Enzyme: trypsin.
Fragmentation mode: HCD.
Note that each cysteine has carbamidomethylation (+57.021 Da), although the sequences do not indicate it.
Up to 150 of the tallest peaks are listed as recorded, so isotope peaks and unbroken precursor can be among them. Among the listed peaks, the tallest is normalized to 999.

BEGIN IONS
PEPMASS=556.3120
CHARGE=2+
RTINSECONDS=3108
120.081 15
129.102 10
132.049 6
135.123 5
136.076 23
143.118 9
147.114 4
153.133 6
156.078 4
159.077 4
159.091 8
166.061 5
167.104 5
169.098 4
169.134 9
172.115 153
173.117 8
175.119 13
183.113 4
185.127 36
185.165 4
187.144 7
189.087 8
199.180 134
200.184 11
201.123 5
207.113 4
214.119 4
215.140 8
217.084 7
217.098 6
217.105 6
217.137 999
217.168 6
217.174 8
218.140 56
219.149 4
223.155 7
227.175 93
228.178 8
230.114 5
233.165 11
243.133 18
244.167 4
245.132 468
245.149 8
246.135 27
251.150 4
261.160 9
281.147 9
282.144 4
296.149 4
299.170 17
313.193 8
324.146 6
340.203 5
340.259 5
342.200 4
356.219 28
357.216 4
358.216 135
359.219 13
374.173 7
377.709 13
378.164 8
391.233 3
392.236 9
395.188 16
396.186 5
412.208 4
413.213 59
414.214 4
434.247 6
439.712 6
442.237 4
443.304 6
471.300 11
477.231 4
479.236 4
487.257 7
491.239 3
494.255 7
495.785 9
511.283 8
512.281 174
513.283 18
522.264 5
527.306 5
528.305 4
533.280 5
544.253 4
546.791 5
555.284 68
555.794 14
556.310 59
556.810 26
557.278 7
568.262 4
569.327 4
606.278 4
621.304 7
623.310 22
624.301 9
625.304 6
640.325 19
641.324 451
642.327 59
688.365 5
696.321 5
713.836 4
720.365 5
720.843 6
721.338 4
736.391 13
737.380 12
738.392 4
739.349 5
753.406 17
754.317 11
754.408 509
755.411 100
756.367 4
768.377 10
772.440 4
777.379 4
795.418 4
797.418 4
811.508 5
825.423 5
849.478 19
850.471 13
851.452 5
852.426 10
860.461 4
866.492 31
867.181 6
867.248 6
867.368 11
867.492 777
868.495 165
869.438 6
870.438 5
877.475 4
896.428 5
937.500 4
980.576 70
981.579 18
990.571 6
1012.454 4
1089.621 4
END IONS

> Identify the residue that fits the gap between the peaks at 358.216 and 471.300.
gap=113.084; residue=leucine or isoleucine (L/I); residue mass=113.084

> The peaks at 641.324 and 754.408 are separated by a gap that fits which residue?
Difference 113.084, in line with leucine or isoleucine (L/I) (residue mass 113.084).

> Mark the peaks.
[(185.127, "y1"), (199.180, "internal-IL-CO"), (200.184, "internal-IL-CO iso1"), (214.119, "internal-VN"), (215.140, "internal-LE-CO"), (217.137, "a2"), (218.140, "a2 iso1"), (227.175, "internal-IL"), (228.178, "internal-IL iso1"), (243.133, "internal-LE"), (245.132, "b2"), (246.135, "b2 iso1"), (282.144, "y2-NH3"), (299.170, "y2"), (340.203, "b3-H2O"), (340.259, "internal-ILL"), (342.200, "internal-LEV"), (356.219, "internal-LLE"), (357.216, "internal-LLE iso1"), (358.216, "b3"), (359.219, "b3 iso1"), (377.709, "y6²⁺"), (396.186, "y3-NH3"), (413.213, "y3"), (414.214, "y3 iso1"), (434.247, "y7²⁺"), (443.304, "a4"), (471.300, "b4"), (512.281, "y4"), (513.283, "y4 iso1"), (556.310, "parent²⁺"), (556.810, "parent²⁺ iso1"), (623.310, "y5-H2O"), (624.301, "y5-NH3"), (625.304, "y5-NH3 iso1"), (641.324, "y5"), (642.327, "y5 iso1"), (736.391, "y6-H2O"), (737.380, "y6-NH3"), (738.392, "y6-NH3 iso1"), (754.408, "y6"), (755.411, "y6 iso1"), (849.478, "y7-H2O"), (850.471, "y7-H2O iso1"), (867.492, "y7"), (868.495, "y7 iso1"), (980.576, "y8"), (981.579, "y8 iso1")]

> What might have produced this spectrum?
MILLEVNNR(+10) - very strong

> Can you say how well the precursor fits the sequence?
Error in ppm: 0.0 (calculated m/z 556.3120).

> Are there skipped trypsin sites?
No missed cleavages.